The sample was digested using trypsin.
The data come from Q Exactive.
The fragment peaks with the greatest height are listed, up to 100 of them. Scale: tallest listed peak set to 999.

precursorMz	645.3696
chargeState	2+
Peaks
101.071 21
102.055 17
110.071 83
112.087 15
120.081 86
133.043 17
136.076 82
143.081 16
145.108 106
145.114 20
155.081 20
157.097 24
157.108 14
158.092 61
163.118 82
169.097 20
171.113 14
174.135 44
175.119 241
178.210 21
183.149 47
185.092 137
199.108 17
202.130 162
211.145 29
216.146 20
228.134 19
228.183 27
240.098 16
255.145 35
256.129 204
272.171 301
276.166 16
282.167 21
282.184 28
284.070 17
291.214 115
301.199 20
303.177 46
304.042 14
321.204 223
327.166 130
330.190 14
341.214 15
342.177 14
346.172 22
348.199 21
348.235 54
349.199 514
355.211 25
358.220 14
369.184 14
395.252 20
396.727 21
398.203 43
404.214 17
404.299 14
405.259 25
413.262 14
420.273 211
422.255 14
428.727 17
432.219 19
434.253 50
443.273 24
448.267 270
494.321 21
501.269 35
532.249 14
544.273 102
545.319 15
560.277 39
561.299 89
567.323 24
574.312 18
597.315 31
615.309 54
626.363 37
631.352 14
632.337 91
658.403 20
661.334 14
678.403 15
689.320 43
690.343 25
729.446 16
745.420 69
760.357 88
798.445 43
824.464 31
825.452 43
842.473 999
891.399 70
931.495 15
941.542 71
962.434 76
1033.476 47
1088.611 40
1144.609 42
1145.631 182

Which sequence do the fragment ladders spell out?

The uncharged mass of the precursor at m/z 645.3696 (2+) is 1288.725 Da.

Reading from the C-terminal end, the y series starts at water plus a proton (19.018):
y1 175.119: +156.101 = R
y2 276.166: +101.047 = T
y? 561.299: +285.133 = a gap that may be E + R, or V + W (this step gives no order)
y? 632.337: +71.038 = A
y? 745.420: +113.083 = L/I
y? 842.473: +97.053 = P
y? 941.542: +99.069 = V
y? 1088.611: +147.069 = F
Mass difference, last y ion to MH+: 201.12 = G with the terminal +144.10

b ladder from the N-terminus, baseline proton = 1.007:
b1 202.130: +201.123 = G with the terminal +144.10
b2 349.199: +147.069 = F
b3 448.267: +99.068 = V
b4 545.319: +97.052 = P
b5 658.403: +113.084 = L/I
b6 729.446: +71.043 = A

That gives [iTRAQ4plex]-GFVPLA{285.133}TR; these steps do not settle the rest. Read L as L or I.

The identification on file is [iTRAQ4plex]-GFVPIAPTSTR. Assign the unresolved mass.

PTS accounts for the 285.133 gap (calc. 285.132).
Its calculated mass is 1288.726 Da, and the precursor gives 1288.725.

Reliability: confident
Annotated peaks:
175.119 → y(1) +R
276.166 → y(2) +T
561.299 → y(5) +PTS
632.337 → y(6) +A
745.420 → y(7) +I
842.473 → y(8) +P
941.542 → y(9) +V
1088.611 → y(10) +F
202.130 → b(1) +[iTRAQ4plex]-G
349.199 → b(2) +F
448.267 → b(3) +V
545.319 → b(4) +P
658.403 → b(5) +I
729.446 → b(6) +A
157.108 → y(1)-18
158.092 → y(1)-17
346.172 → y(3)-17
544.273 → y(5)-17
615.309 → y(6)-17
824.464 → y(8)-18
825.452 → y(8)-17
174.135 → a(1)
321.204 → a(2)
420.273 → a(3)
169.097 → internal AP
171.113 → internal PT-28
183.149 → internal PI-28
199.108 → internal PT
211.145 → internal PI
112.087 → imm(R-17)
120.081 → imm(F)
145.108 → whole tag